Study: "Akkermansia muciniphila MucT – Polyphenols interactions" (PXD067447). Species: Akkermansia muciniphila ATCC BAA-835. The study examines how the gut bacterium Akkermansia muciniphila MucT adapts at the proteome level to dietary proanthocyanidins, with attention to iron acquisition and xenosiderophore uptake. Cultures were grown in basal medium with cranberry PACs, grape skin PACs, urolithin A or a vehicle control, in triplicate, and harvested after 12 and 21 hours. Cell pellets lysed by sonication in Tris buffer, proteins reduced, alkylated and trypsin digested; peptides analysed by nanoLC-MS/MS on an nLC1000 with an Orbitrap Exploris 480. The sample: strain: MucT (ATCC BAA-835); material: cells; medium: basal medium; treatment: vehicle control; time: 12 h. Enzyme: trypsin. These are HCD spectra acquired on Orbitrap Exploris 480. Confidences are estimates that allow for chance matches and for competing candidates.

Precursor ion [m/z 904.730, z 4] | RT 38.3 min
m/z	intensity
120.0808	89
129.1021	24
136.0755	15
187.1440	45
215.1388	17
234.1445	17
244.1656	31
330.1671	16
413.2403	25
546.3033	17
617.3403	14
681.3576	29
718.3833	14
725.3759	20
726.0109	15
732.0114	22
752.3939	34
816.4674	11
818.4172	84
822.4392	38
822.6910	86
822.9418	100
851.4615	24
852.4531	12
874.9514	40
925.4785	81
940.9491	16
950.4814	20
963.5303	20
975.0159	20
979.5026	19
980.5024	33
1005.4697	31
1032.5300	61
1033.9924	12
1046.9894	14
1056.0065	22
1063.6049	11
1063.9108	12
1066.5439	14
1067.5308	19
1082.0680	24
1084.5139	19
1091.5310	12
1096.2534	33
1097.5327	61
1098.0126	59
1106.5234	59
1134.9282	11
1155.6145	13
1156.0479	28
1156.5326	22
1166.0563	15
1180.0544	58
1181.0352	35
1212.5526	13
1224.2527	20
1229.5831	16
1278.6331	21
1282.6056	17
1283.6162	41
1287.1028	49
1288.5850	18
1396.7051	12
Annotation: {"y2 +PK": 244.17, "y29 3+": 1063.91, "y30 3+ +P": 1096.25, "y30 4+": 822.44, "b2 +TL": 215.14, "b3 +D": 330.17, "y1-H2O": 129.10, "a2": 187.14, "Imm-F": 120.08, "y30 4+ isotope": 822.69, "y30 4+ 2nd isotope": 822.94}
Candidates: {"TLDPPSPDVRMHLLHLIASHHGELAFGSPVFPK": "weak"}
Neutral mass: 3614.891 Da
Probably co-isolated: LAINRYYAGDNSERQEETTFVDVTLWNRQAEVAGNYLSK [z=5] - y2 234.14, y6 681.36, y7 752.39, y8 851.46, y9 980.50